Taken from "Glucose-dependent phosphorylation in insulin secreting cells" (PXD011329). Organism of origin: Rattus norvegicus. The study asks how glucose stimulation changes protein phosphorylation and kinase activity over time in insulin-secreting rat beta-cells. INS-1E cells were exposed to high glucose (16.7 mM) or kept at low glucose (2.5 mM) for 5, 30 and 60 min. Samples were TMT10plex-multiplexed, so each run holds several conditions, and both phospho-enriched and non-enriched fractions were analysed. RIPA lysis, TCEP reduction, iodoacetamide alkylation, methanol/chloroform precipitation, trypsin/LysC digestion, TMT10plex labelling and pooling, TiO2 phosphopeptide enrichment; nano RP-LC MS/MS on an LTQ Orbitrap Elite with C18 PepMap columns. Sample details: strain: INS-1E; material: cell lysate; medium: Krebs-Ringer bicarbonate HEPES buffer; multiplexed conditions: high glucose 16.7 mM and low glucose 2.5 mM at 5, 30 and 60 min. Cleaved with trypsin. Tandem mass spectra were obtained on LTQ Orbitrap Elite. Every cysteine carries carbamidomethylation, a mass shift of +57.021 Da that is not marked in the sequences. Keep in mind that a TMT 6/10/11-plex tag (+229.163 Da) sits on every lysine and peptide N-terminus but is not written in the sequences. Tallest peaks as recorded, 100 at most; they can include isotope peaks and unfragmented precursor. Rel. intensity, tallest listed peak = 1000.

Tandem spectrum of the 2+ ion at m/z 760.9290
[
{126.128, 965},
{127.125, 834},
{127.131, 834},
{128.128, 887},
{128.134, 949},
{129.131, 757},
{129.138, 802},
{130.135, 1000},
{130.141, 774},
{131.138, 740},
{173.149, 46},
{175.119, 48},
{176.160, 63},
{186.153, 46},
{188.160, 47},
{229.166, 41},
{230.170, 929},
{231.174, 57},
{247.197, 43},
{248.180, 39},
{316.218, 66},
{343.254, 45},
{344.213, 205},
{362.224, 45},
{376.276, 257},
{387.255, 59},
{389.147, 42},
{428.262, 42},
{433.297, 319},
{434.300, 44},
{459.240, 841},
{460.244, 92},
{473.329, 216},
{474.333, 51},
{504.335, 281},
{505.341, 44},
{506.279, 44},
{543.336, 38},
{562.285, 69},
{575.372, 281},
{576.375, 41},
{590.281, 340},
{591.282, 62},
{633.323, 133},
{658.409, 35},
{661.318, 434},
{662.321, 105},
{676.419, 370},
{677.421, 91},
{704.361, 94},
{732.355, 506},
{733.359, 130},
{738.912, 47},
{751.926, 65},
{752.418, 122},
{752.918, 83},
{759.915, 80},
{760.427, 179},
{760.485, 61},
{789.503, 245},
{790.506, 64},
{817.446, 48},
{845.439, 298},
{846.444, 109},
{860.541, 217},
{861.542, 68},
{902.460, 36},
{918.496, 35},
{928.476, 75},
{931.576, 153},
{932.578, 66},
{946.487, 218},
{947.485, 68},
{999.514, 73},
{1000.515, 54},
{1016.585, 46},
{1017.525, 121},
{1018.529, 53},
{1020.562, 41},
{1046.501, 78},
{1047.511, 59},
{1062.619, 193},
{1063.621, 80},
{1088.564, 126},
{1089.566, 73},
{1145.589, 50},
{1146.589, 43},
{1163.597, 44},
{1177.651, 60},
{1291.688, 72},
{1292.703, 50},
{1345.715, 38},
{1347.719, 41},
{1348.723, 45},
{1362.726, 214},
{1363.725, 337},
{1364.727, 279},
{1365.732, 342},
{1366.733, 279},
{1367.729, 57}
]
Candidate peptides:
1. NDMAALTAAGK (confident)
Modified residues: only the fixed ones; Molecular formula: C59[13C]8H115N15[15N]2O20S; Calculated mass: 1519.8434 Da; Matched intensity: 84%; Measured neutral mass: 1519.843 Da
What each peak is: 376.276 = y1 +K; 433.297 = y2 +G; 504.335 = y3 +A; 575.372 = y4 +A; 676.419 = y5 +T; 789.503 = y6 +L; 860.541 = y7 +A; 931.576 = y8 +A; 1062.619 = y9 +M; 1177.651 = y10 +D; 344.213 = b1 +N; 459.240 = b2 +D; 590.281 = b3 +M; 661.318 = b4 +A; 732.355 = b5 +A; 845.439 = b6 +L; 946.487 = b7 +T; 1017.525 = b8 +A; 1088.564 = b9 +A; 1145.589 = b10 +G; 658.409 = y5-H2O; 928.476 = b7-H2O; 999.514 = b8-H2O; 316.218 = a1; 562.285 = a3; 633.323 = a4; 704.361 = a5; 817.446 = a6; 918.496 = a7; 751.926 = precursor-H2O^2; 752.418 = precursor-NH3^2; 389.147 = int(DMAA); 230.170 = tag ion; 126.128 = tag reporter; 127.125 = tag reporter; 127.131 = tag reporter; 128.128 = tag reporter; 128.134 = tag reporter; 129.131 = tag reporter; 129.138 = tag reporter; 130.135 = tag reporter; 130.141 = tag reporter; 131.138 = tag reporter; 231.174 = tag ion+i; 434.300 = y2+i; 460.244 = b2+i; 505.341 = y3+i; 576.375 = y4+i; 591.282 = b3+i; 662.321 = b4+i; 677.421 = y5+i; 733.359 = b5+i; 752.918 = precursor-NH3^2+i; 790.506 = y6+i; 846.444 = b6+i; 861.542 = y7+i; 932.578 = y8+i; 947.485 = b7+i; 1000.515 = b8-H2O+i; 1018.529 = b8+i; 1063.621 = y9+i; 1089.566 = b9+i; 1146.589 = b10+i